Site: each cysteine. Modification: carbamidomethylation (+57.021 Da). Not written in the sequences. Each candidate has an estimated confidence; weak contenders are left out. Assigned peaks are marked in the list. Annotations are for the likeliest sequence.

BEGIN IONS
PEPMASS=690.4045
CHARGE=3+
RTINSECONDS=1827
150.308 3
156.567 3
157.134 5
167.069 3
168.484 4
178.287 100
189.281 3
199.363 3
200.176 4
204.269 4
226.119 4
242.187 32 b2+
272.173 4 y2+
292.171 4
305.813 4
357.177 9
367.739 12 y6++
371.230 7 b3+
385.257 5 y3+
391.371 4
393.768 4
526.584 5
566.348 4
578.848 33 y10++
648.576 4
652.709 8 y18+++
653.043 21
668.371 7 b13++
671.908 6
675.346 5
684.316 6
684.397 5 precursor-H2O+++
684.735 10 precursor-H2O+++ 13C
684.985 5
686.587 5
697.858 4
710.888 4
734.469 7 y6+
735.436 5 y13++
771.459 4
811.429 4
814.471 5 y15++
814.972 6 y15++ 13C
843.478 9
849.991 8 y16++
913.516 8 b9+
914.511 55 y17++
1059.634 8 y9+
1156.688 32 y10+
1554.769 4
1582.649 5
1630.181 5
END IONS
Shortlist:
#1 IKEASAQGKPPLDIHVLPR (very strong, 99%)
Modified residues: none
Mass error: +6.0 ppm
Share of listed intensity explained: 50%
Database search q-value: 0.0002
From protein: Protein FdhE (fdhE, Q8X8B9)
Protein positions: 81-99
Organism: Escherichia coli
Neutral mass: 2068.192 Da
Residues the ladder does not order: S5-A6, Q7-K9, P11-D13, I14-V16, P18-R19

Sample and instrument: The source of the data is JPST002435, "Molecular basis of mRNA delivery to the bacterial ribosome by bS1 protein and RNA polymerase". The sample was sourced from Escherichia coli. The sample: fraction: peptide SEC fraction 8. For digestion, trypsin was used. Instrument: Orbitrap Fusion Lumos, HCD.